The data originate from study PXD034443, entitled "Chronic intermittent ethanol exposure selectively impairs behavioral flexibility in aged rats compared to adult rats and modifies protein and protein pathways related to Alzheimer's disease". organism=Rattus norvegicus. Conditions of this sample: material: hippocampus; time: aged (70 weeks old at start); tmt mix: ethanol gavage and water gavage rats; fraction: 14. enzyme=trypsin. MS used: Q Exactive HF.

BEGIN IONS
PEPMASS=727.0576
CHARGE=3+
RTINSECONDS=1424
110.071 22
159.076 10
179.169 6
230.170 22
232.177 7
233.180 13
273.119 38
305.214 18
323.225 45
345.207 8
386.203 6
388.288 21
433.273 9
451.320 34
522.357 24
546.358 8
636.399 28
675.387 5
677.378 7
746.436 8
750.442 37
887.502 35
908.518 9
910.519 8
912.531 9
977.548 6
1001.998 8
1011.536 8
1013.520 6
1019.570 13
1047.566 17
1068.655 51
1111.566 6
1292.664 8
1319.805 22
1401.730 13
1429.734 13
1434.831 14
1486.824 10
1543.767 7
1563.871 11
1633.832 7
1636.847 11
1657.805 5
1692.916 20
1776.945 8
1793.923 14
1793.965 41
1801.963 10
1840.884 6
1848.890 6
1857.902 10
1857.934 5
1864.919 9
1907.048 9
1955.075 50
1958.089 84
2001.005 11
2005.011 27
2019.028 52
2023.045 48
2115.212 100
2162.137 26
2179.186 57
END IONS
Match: TGNLTEEDK[+304.2071]HNNAK[+304.2071] (very high)
Theoretical neutral mass: 2178.1526 Da; Intensity explained: 34%; Cleavages seen: 12 of 13; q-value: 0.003; Source protein: Plastin-3 (Pls3, Q63598); Location: 574-587; Precursor neutral mass: 2178.151 Da; Order not fixed by the main ion series: T1-G2
Labelled peaks: imm(H) = 110.071 | b2 = 159.076 | b3 = 273.119 | whole tag = 305.214 | b4 = 386.203 | y1 = 451.320 | y2 = 522.357 | y3 = 636.399 | internal EDK[+304.2071] = 677.378 | y4 = 750.442 | y5 = 887.502 | b9 = 1292.664 | y6 = 1319.805 | a10 = 1401.730 | b10 = 1429.734 | y7 = 1434.831 | b11 = 1543.767 | y8 = 1563.871 | b12 = 1657.805 | y9 = 1692.916 | y10-NH3 = 1776.945 | y10 = 1793.965 | y11 = 1907.048